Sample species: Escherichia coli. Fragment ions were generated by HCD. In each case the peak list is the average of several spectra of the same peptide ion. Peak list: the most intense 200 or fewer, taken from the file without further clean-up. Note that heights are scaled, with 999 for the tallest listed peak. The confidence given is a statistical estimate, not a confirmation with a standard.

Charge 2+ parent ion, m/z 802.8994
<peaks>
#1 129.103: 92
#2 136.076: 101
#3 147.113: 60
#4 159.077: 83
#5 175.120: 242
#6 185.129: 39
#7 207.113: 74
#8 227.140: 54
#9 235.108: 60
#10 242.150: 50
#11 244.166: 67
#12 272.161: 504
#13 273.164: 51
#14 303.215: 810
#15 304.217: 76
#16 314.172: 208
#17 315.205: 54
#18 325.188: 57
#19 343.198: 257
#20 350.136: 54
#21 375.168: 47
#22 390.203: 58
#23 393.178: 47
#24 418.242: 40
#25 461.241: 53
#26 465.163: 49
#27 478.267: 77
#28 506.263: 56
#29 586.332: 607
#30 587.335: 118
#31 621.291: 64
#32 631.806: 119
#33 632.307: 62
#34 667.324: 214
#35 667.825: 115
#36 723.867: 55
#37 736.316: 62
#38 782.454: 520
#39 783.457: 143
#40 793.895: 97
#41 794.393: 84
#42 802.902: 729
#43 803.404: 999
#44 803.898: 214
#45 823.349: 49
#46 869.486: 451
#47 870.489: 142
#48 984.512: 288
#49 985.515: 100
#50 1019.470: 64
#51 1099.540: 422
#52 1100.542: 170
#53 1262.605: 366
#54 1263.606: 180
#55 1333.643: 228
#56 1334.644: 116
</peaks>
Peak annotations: 136.076 = immonium Y; 159.077 = b2; 175.120 = y1; 185.129 = int(IA); 207.113 = int(AY-CO); 235.108 = int(AY); 242.150 = int(GIA); 244.166 = a3; 272.161 = b3; 273.164 = b3 13C; 303.215 = y2; 304.217 = y2 13C; 315.205 = a4; 325.188 = b4-H2O; 343.198 = b4; 350.136 = int(AYD); 418.242 = y3; 465.163 = int(AYDD); 478.267 = a5; 506.263 = b5; 586.332 = y5; 587.335 = y5 13C; 621.291 = b6; 631.806 = y11(2+); 632.307 = y11(2+) 13C; 667.324 = y12(2+); 667.825 = y12(2+) 13C; 723.867 = y13(2+); 736.316 = b7; 782.454 = y7; 783.457 = y7 13C; 793.895 = prec-H2O(2+); 794.393 = prec-H2O(2+) 13C; 802.902 = prec(2+); 803.404 = prec(2+) 13C; 803.898 = prec(2+) 13C2; 823.349 = b8; 869.486 = y8; 870.489 = y8 13C; 984.512 = y9; 985.515 = y9 13C; 1019.470 = b10; 1099.540 = y10; 1100.542 = y10 13C; 1262.605 = y11; 1263.606 = y11 13C; 1333.643 = y12; 1334.644 = y12 13C
Possible peptides: {"TGIAYDDSPVPADKR": "confident"}
Elemental formula: C69H109N19O25; Intensity explained: 94%; Bond coverage: 11 of 14